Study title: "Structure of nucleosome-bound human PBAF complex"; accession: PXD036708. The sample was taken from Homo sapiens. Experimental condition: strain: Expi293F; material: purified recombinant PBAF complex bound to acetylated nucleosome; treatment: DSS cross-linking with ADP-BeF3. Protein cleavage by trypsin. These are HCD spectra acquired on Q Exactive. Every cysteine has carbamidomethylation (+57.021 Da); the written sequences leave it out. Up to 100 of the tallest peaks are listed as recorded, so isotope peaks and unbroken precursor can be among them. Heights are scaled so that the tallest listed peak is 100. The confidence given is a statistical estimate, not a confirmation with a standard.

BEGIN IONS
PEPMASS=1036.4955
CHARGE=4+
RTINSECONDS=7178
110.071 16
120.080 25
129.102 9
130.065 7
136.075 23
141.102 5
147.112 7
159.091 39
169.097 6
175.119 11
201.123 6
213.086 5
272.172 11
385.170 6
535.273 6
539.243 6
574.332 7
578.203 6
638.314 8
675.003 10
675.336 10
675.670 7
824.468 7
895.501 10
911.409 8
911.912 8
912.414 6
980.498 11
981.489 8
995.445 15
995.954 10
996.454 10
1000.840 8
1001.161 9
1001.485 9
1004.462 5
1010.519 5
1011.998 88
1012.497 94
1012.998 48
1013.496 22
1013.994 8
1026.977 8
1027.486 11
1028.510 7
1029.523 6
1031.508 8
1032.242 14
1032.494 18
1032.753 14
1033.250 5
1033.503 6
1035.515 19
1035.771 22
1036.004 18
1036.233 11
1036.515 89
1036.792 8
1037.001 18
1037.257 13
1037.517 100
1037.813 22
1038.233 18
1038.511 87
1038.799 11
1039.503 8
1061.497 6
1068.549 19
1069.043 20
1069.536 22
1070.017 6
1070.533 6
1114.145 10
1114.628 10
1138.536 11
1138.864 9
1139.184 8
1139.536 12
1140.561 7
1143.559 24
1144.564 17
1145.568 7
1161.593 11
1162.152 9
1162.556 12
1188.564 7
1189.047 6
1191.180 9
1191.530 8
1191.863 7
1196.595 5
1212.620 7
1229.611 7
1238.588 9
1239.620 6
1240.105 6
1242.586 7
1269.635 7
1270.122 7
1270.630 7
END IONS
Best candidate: [Gln->pyro-Glu]-QVLLHWGYYPDSYDTWIPASEIEASVEDAPTPEKPR (prob. 0.90)
Modified residues: cyclisation to pyroglutamate on the N-terminus | Formula: C191H272N44O60 | Bonds covered: 13 of 35 | Protein: SWI/SNF complex subunit SMARCC2 (SMARCC2, Q8TAQ2) | Residues: 200-235 | Species: Homo sapiens | Neutral mass: 4141.953 Da | Residues whose order the peaks leave open: Q1-H5, W6-Y8, P10-Y13, D14-T15, P18-S20, E21-E27, P30-K34
Peak labels:
175.12,y(1) +R
272.17,y(2) +P
824.47,y(7)
895.50,y(8) +A
1010.52,y(9) +D
1012.00,y(19)++
675.00,y(19)+++
1068.55,y(20)++ +I
1161.59,y(21)++ +W
1269.64,y(23)++ +DT
574.33,b(5)
980.50,b(8) +WGY
1143.56,b(9) +Y
911.41,b(15)++
1004.46,b(16)++ +W
1188.56,b(20)++
995.45,b(16)-H2O++
1032.24,prec-NH3++++
141.10,internal-PA-CO
169.10,internal-PA
213.09,internal-PD
385.17,internal-PASE
110.07,H immonium
136.08,Y immonium
159.09,W immonium
675.34,y(19)+++ isotope
675.67,y(19)+++ 2nd isotope
911.91,b(15)++ isotope
912.41,b(15)++ 2nd isotope
995.95,b(16)-H2O++ isotope
996.45,b(16)-H2O++ 2nd isotope
1012.50,y(19)++ isotope
1013.00,y(19)++ 2nd isotope
1013.50,y(19)++ 3rd isotope
1032.49,prec-NH3++++ isotope
1032.75,prec-NH3++++ 2nd isotope
1069.04,y(20)++ isotope
1069.54,y(20)++ 2nd isotope
1144.56,b(9) isotope
1145.57,b(9) 2nd isotope